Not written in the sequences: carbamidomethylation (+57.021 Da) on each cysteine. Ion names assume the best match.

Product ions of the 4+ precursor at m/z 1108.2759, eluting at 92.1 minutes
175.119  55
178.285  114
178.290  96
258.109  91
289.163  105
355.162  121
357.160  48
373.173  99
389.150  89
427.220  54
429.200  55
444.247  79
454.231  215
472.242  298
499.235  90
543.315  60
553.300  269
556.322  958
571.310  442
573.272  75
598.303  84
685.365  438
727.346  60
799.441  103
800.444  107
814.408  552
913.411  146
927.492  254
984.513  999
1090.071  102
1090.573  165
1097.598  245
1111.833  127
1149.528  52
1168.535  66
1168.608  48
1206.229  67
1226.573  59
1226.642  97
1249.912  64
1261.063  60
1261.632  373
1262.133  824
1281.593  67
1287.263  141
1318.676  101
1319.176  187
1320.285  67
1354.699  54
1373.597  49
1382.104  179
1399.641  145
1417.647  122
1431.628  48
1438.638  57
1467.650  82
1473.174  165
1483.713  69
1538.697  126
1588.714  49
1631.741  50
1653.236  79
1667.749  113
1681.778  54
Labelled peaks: 984.51: y9+, 556.32: y5+, 814.41: y7+, 571.31: b6+, 685.37: y6+, 472.24: b5+, 553.30: b6-H2O+, 927.49: y8+, 1097.60: y10+, 454.23: b5-H2O+, 1473.17: b27++, 1399.64: b26++, 1287.26: y34+++, 1538.70: b28++, 1417.65: y24++, 355.16: b4-H2O+, 289.16: y2+, 373.17: b4+, 1226.64: y11+, 258.11: internal-QE, 499.24: internal-PVCAA, 389.15: internal-MQE, 598.30: internal-PVCAAV, 444.25: a5+, 1483.71: b15+, 1320.29: y35+++, 1168.54: y31+++, 543.32: a6+, 1261.06: y21++, 429.20: internal-EADI, 175.12: y1+, 1354.70: y12+, 1631.74: y28++, 357.16: internal-PVC, 1168.61: b12+
Suggested sequence: EGSVVVPVCAAVEADIAELDDEERDEFMQELGLEEPGLNR
How sure: 99%
Elemental formula: C187H297N49O71S2 | Monoisotopic mass: 4429.0577 Da | Share of listed intensity explained: 65% | Bonds covered: 20 of 39 | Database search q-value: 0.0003 | Species: Escherichia coli | Precursor neutral mass: 4429.074 Da

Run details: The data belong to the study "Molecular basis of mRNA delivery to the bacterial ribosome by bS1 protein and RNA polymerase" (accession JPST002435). Sample organism: Escherichia coli. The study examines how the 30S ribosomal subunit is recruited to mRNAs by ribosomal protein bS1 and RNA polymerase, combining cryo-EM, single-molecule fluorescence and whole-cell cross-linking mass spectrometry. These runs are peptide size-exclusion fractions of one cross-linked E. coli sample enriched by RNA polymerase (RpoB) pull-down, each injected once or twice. Sample conditions: fraction: peptide SEC fraction 5. The protein sample was treated with trypsin for digestion. Instrument: Orbitrap Fusion Lumos (fragmentation by HCD).